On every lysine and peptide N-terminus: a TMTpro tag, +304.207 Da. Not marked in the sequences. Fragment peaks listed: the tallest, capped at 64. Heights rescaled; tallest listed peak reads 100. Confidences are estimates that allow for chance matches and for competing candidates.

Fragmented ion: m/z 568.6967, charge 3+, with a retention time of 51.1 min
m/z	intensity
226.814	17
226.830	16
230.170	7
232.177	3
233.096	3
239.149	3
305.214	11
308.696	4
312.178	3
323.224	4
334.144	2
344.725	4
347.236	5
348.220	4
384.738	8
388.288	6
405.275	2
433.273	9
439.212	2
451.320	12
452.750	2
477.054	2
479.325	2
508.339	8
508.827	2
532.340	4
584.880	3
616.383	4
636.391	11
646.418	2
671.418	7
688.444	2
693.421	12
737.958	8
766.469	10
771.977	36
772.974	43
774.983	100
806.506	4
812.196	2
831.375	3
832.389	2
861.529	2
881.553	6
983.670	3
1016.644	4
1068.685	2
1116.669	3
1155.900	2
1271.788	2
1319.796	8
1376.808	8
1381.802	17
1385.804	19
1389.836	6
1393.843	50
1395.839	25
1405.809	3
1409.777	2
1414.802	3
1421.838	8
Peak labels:
451.320	y1 +K
508.339	y2 +G
693.421	y4 +GQ
806.506	y5 +I
1016.644	y7 +PL
508.827	y7²⁺
433.273	b1 +Q
532.340	b2 +V
688.444	b3 +R
344.725	b3²⁺
1068.685	b7
671.418	b3-NH3
384.738	b4-NH3²⁺
881.553	b5-NH3
405.275	a1
305.214	whole tag
Candidates, best first:
1. QVRPLIGQGK, 0.99
Modified residues: only the fixed ones
Theoretical neutral mass: 1703.0703 Da
Error: -1.2 ppm
Matched intensity: 17%
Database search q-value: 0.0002
Precursor neutral mass: 1703.068 Da
Stretches of unproven order: P4-L5

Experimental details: Proteins were digested with trypsin. MS instrument: Orbitrap Fusion Lumos.